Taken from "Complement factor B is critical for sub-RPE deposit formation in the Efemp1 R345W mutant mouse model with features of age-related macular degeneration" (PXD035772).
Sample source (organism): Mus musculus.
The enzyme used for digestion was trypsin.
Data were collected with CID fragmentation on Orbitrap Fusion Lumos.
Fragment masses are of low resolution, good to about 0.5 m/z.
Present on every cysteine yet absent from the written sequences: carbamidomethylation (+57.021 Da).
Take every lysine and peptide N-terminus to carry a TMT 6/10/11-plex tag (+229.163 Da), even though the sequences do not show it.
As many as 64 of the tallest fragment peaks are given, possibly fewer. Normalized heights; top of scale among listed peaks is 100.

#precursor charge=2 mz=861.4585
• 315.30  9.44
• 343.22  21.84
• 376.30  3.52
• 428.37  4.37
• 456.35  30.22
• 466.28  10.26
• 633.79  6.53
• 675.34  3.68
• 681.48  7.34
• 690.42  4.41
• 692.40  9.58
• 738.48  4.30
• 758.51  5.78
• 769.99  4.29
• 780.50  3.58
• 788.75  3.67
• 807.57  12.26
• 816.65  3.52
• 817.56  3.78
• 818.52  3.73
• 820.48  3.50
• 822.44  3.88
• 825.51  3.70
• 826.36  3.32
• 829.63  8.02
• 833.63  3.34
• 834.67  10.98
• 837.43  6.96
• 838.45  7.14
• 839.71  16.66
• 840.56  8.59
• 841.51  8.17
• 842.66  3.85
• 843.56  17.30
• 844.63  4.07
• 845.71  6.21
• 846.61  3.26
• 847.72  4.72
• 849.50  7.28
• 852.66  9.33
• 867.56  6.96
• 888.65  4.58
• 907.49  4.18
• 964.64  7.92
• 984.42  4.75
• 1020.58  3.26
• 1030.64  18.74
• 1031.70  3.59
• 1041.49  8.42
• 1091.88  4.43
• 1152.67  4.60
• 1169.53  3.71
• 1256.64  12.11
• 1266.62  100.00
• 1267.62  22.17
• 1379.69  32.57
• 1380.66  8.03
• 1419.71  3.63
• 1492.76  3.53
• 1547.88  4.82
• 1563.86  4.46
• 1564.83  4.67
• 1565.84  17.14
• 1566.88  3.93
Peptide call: ILPQGEYPEYQR (very high)
PTMs: only the fixed ones
Molecular formula: C76[13C]4H121N18[15N]O23
Calculated monoisotopic mass: 1720.8987 Da
Intensity explained: 62%
Cleavages seen: 10 of 11
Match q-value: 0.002
Observed mass: 1720.902 Da
Specificity: one end was not made by the enzyme
Stretches of unproven order: P8-E9
Annotated peaks:
• 315.30  9.44 <a1>
• 343.22  21.84 <b1>
• 376.30  3.52 <none>
• 428.37  4.37 <none>
• 456.35  30.22 <b2>
• 466.28  10.26 <y3>
• 633.79  6.53 <y10^2>
• 675.34  3.68 <y5-NH3>
• 681.48  7.34 <b4>
• 690.42  4.41 <y11^2>
• 692.40  9.58 <y5>
• 738.48  4.30 <b5>
• 758.51  5.78 <none>
• 769.99  4.29 <none>
• 780.50  3.58 <none>
• 788.75  3.67 <none>
• 807.57  12.26 <none>
• 816.65  3.52 <none>
• 817.56  3.78 <none>
• 818.52  3.73 <none>
• 820.48  3.50 <none>
• 822.44  3.88 <none>
• 825.51  3.70 <none>
• 826.36  3.32 <none>
• 829.63  8.02 <none>
• 833.63  3.34 <none>
• 834.67  10.98 <none>
• 837.43  6.96 <y6-H2O>
• 838.45  7.14 <y6-NH3>
• 839.71  16.66 <none>
• 840.56  8.59 <none>
• 841.51  8.17 <none>
• 842.66  3.85 <none>
• 843.56  17.30 <none>
• 844.63  4.07 <none>
• 845.71  6.21 <none>
• 846.61  3.26 <none>
• 847.72  4.72 <none>
• 849.50  7.28 <b6-H2O>
• 852.66  9.33 <prec-H2O^2>
• 867.56  6.96 <b6>
• 888.65  4.58 <none>
• 907.49  4.18 <none>
• 964.64  7.92 <none>
• 984.42  4.75 <y7>
• 1020.58  3.26 <none>
• 1030.64  18.74 <b7>
• 1031.70  3.59 <b7 M+1>
• 1041.49  8.42 <y8>
• 1091.88  4.43 <none>
• 1152.67  4.60 <none>
• 1169.53  3.71 <y9>
• 1256.64  12.11 <b9>
• 1266.62  100.00 <y10>
• 1267.62  22.17 <y10 M+1>
• 1379.69  32.57 <y11>
• 1380.66  8.03 <y11 M+1>
• 1419.71  3.63 <b10>
• 1492.76  3.53 <none>
• 1547.88  4.82 <b11>
• 1563.86  4.46 <none>
• 1564.83  4.67 <none>
• 1565.84  17.14 <none>
• 1566.88  3.93 <none>